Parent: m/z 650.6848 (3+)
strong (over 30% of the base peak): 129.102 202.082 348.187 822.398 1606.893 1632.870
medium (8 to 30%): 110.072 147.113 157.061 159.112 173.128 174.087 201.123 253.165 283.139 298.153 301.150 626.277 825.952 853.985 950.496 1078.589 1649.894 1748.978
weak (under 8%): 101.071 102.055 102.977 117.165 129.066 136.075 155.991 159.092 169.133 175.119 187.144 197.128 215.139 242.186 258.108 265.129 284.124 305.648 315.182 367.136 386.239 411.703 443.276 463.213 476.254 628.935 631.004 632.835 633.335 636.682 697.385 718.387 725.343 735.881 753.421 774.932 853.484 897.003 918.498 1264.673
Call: NSVTLK[Carbamyl]WKKPVYDGGSK, 0.90
Formula: C88H140N24O26; Error: -2.3 ppm; Intensity explained: 68%; Bond coverage: 14 of 16; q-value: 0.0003; Protein's organism: Mus musculus; Measured neutral mass: 1949.033 Da; Stretches of unproven order: G14-S16
Peaks accounted for: 147.113 -> y1, 348.187 -> y4, 463.213 -> y5, 626.277 -> y6, 725.343 -> y7, 822.398 -> y8, 411.703 -> y8 2+, 950.496 -> y9, 1078.589 -> y10, 1264.673 -> y11, 632.835 -> y11 2+, 718.387 -> y12 2+, 774.932 -> y13 2+, 1649.894 -> y14, 1748.978 -> y15, 918.498 -> y16 2+, 202.082 -> b2, 301.150 -> b3, 129.102 -> y1-H2O, 1632.870 -> y14-NH3, 283.139 -> b3-H2O, 284.124 -> b3-NH3, 174.087 -> a2, 169.133 -> PV-CO internal, 173.128 -> VT-CO internal, 187.144 -> TL-CO internal, 197.128 -> PV internal, 201.123 -> VT internal, 215.139 -> TL internal, 315.182 -> WK internal, 386.239 -> TLK[Carbamyl] internal, 443.276 -> WKK internal, 136.075 -> immonium Y, 159.092 -> immonium W

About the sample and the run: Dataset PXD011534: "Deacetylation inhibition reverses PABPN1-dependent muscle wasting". Sample species: Mus musculus. Experimental condition: genotype: PABPN1 knockdown (shRNA); extract: acetyl-lysine peptide enrichment. Cleaved with trypsin. Analysis was carried out on Q Exactive.